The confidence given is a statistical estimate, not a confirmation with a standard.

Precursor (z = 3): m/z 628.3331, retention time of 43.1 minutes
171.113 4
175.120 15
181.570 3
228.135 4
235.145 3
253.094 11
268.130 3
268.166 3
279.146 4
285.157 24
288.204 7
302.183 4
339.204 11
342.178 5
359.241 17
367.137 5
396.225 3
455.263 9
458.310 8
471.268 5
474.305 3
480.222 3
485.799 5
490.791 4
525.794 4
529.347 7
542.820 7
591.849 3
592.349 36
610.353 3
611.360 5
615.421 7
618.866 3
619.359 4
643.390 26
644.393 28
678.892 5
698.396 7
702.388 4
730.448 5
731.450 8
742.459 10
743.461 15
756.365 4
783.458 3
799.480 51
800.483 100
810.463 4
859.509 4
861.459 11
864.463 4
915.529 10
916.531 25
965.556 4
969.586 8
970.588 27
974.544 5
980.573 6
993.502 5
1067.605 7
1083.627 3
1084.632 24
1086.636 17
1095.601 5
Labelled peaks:
y1 +R	175.120
y4 +VIS	474.305
y5 +H	611.360
y6 +S	698.396
y7 +Y	861.459
y8 +I	974.544
y12++	702.388
b2 +DH	253.094
b3 +N	367.137
b4 +I	480.222
Possible peptides: {"DHNITTGK[+42.0106]IYSHVISR": 0.90}
Mods: acetylation on K8
Calculated monoisotopic mass: 1881.9697 Da
Precursor mass error: +4.1 ppm
Explained intensity: 10%
Cleavages seen: 9 of 15
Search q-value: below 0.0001
Observed mass: 1881.977 Da
Residues the ladder does not order: D1-H2, T5-K8, V13-S15

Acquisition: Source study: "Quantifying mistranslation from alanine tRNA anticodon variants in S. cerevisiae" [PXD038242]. The sample was sourced from Saccharomyces cerevisiae. The sample: material: cells; medium: medium lacking leucine and uracil. Protease: trypsin. Peptides were fragmented with HCD and the spectra were recorded on Orbitrap Eclipse.